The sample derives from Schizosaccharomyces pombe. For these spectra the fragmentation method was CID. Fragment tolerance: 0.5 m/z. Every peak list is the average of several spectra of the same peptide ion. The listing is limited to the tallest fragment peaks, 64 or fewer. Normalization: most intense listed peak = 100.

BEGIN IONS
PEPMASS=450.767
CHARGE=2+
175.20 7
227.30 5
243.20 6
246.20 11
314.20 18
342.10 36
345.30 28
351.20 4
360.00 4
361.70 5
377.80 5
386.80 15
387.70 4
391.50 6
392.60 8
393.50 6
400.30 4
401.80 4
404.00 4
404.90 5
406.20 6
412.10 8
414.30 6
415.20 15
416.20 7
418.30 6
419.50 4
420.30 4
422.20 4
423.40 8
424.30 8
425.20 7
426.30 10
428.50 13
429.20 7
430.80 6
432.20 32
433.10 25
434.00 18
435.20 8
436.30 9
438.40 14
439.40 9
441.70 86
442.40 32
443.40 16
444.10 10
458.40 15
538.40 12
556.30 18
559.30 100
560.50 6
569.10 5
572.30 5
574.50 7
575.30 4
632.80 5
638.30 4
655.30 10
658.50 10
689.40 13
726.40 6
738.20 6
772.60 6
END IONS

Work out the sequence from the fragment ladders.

The 2+ precursor at m/z 450.767 corresponds to a neutral mass of 899.519 Da.

y ladder, read from the C-terminal end, beginning with water plus a proton (19.018):
y1 175.20: +156.18 = R
y2 246.20: +71.00 = A
y3 345.30: +99.10 = V
y4 458.40: +113.10 = L/I
y5 559.30: +100.90 = T
y6 658.50: +99.20 = V
y7 772.60: +114.10 = N
Last y ion to whole peptide (MH+): 127.93 = a gap that fits K/Q, or A + G (order open)

In the b series, reading runs from the N-terminus and begins at a proton (1.007):
b? 243.20: +242.19 = a gap that fits E + L/I, or K/Q + N (order open)
b? 342.10: +98.90 = V
b? 556.30: +214.20 = a gap that fits D + V, or L/I + T (order open)
b? 655.30: +99.00 = V
b? 726.40: +71.10 = A
Delta mass, final b ion to full peptide (MH+ minus water): 156.12 = R

Sequence with mass gaps: <gap 127.93>NVTLVAR. Any L could be I.

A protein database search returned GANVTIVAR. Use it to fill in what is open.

127.93 = GA (calculated 128.059)
Whole peptide: calculated 899.519 Da, measured 899.519.

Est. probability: 99%
Fragment matches: 175.20 (y1) | 246.20 (y2) | 345.30 (y3) | 458.40 (y4) | 559.30 (y5) | 658.50 (y6) | 772.60 (y7) | 386.80 (y7++) | 243.20 (b3) | 342.10 (b4) | 556.30 (b6) | 655.30 (b7) | 726.40 (b8) | 426.30 (b5-NH3) | 538.40 (b6-H2O) | 638.30 (b7-NH3) | 441.70 (p-H2O++)